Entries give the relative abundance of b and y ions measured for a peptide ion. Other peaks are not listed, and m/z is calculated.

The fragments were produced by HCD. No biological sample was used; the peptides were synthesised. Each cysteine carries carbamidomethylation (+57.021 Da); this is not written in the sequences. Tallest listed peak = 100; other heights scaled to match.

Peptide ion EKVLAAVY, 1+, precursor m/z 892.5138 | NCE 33
258.1448 71 = b2
281.1496 15 = y2
357.2133 100 = b3
470.2973 36 = b4
541.3344 38 = b5
612.3715 78 = b6
711.4399 64 = b7

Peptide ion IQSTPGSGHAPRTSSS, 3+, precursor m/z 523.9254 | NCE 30
242.1499 20 = b2
329.1819 2 = b3
421.7094 2 = y8^2+
450.2201 1 = y9^2+
493.7361 2 = y10^2+
522.2469 4 = y11^2+
570.7733 100 = y12^2+
621.2971 11 = y13^2+
634.3155 14 = y6
664.8131 45 = y14^2+
705.3526 7 = y7
728.8424 9 = y15^2+
842.4115 2 = y8
899.4330 2 = y9
1043.4865 2 = y11
1140.5392 6 = y12

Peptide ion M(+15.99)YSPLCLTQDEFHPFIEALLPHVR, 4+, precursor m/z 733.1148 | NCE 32
175.1190 7 = y1
254.6532 19 = y4^2+
274.1874 4 = y2
311.1060 47 = b2
311.1952 3 = y5^2+
398.1380 29 = b3
411.2463 6 = y3
495.1908 3 = b4
508.2990 100 = y4
608.2748 6 = b5
621.3831 18 = y5
646.3797 9 = y11^2+
714.9092 4 = y12^2+
768.3055 8 = b6
774.7281 2 = y19^3+
805.5043 10 = y7
844.7738 9 = y21^3+
852.9647 3 = y14^2+
873.7844 3 = y22^3+
881.3896 4 = b7
910.4781 10 = y15^2+
934.5469 10 = y8
974.5074 12 = y16^2+
998.4526 4 = b16^2+
1025.0312 26 = y17^2+
1047.6310 6 = y9
1062.9739 2 = b17^2+
1081.5732 12 = y18^2+
1161.5886 14 = y19^2+
1194.6993 4 = y10
1291.7521 31 = y11
1428.8110 2 = y12

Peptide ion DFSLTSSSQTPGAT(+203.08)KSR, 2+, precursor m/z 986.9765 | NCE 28
175.1190 8 = y1
262.1510 10 = y2
263.1026 19 = b2
350.1347 41 = b3
390.2459 7 = y3
463.2187 10 = b4
564.2664 23 = b5
651.2985 6 = b6
661.8309 3 = y11^2+
694.3730 6 = y4
705.3470 8 = y12^2+
738.3304 3 = b7
755.8708 12 = y13^2+
812.4128 10 = y14^2+
855.9288 13 = y15^2+
919.4843 100 = y7
929.4631 12 = y16^2+
953.4211 2 = b9
1020.5320 37 = y8
1054.4688 19 = b10
1148.5906 18 = y9
1235.6227 28 = y10
1322.6547 24 = y11
1409.6866 38 = y12
1510.7344 30 = y13

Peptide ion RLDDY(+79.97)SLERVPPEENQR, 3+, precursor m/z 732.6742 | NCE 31
175.1190 14 = y1
270.1924 24 = b2
303.1775 3 = y2
385.2194 23 = b3
386.6828 2 = y6^2+
417.2205 12 = y3
435.2092 26 = y7^2+
500.2463 38 = b4
546.2631 13 = y4
562.7940 31 = y9^2+
614.7715 75 = b9^2+
627.3153 8 = y10^2+
664.3057 57 = b10^2+
712.8322 9 = b11^2+
772.3584 13 = y6
825.8798 19 = b13^2+
830.3080 5 = b6
848.8882 47 = y13^2+
869.4112 100 = y7
890.4011 20 = b14^2+
906.4016 31 = y14^2+
943.3921 11 = b7
947.4225 10 = b15^2+
963.9151 23 = y15^2+
968.4796 19 = y8
1011.4518 8 = b16^2+
1020.4572 15 = y16^2+
1072.4347 10 = b8
1327.6042 2 = b10

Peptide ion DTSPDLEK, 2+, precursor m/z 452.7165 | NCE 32
147.1128 20 = y1
217.0819 27 = b2
276.1554 17 = y2
301.1632 35 = y5^2+
344.6792 7 = y6^2+
389.2395 31 = y3
504.2664 25 = y4
601.3192 100 = y5
688.3512 91 = y6
789.3989 2 = y7

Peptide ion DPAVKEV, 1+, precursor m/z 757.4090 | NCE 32
213.0870 16 = b2
247.1288 5 = y2
284.1241 100 = b3
375.2238 47 = y3
383.1925 39 = b4
474.2922 10 = y4
640.3301 19 = b6
642.3821 42 = y6

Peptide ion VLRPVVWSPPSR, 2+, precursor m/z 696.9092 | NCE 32
175.1190 29 = y1
213.1598 9 = b2
359.2037 1 = y3
369.2609 54 = b3
425.7685 2 = b7^2+
456.2565 19 = y4
469.2845 2 = b8^2+
512.7823 10 = y9^2+
543.2885 9 = y5
565.3820 2 = b5
590.8329 8 = y10^2+
647.3749 3 = y11^2+
664.4504 7 = b6
729.3679 17 = y6
828.4363 11 = y7
850.5298 8 = b7
927.5047 3 = y8
937.5618 33 = b8
1024.5575 100 = y9
1218.6993 9 = b11

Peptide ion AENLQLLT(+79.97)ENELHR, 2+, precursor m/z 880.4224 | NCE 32
175.1190 47 = y1
201.0870 33 = b2
312.1779 22 = y2
315.1299 100 = b3
425.2619 23 = y3
428.2140 63 = b4
554.3045 14 = y4
556.2725 22 = b5
668.3475 46 = y5
669.3566 23 = b6
723.3610 9 = y11^2+
797.3900 62 = y6
978.4041 14 = y7
1091.4882 13 = y8
1204.5721 35 = y9

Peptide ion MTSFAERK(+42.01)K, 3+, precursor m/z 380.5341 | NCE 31
147.1128 6 = y1
233.0954 5 = b2
237.1634 2 = y3^2+
301.6847 3 = y4^2+
317.2183 6 = y2
337.2032 25 = y5^2+
410.7374 48 = y6^2+
454.2534 53 = y7^2+
473.3195 13 = y3
504.7773 29 = y8^2+
602.3621 29 = y4
673.3992 100 = y5
820.4676 41 = y6
907.4996 10 = y7

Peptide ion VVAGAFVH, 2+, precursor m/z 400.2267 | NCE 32
156.0768 100 = y1
199.1441 28 = b2
237.1290 6 = y4^2+
255.1452 33 = y2
402.2136 10 = y3
473.2507 4 = y4
530.2722 15 = y5
601.3093 42 = y6
700.3777 5 = y7

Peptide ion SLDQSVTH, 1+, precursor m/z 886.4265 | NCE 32
156.0768 60 = y1
201.1234 17 = b2
257.1244 100 = y2
316.1503 16 = b3
356.1928 21 = y3
443.2249 26 = y4
444.2089 17 = b4
531.2409 28 = b5
571.2834 12 = y5
630.3093 6 = b6
686.3104 15 = y6
731.3570 10 = b7

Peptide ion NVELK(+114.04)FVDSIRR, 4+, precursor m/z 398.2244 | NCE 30
175.1190 10 = y1
214.1186 10 = b2
266.1717 34 = y4^2+
298.1715 1 = y7^3+
323.6852 19 = y5^2+
343.1612 4 = b3
373.2194 33 = y6^2+
378.8841 2 = y8^3+
416.5788 6 = y9^3+
446.7536 100 = y7^2+
456.2453 1 = b4
531.3362 4 = y4
567.8226 17 = y8^2+
624.3646 8 = y9^2+
630.3351 3 = b10^2+
646.3631 3 = y5
688.8859 4 = y10^2+
745.4315 1 = y6
892.4999 1 = y7

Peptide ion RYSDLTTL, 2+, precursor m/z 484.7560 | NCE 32
132.1019 36 = y1
233.1496 43 = y2
320.1717 2 = b2
368.6848 2 = b6^2+
407.2037 2 = b3
522.2307 100 = b4
635.3148 43 = b5
736.3624 35 = b6
837.4101 17 = b7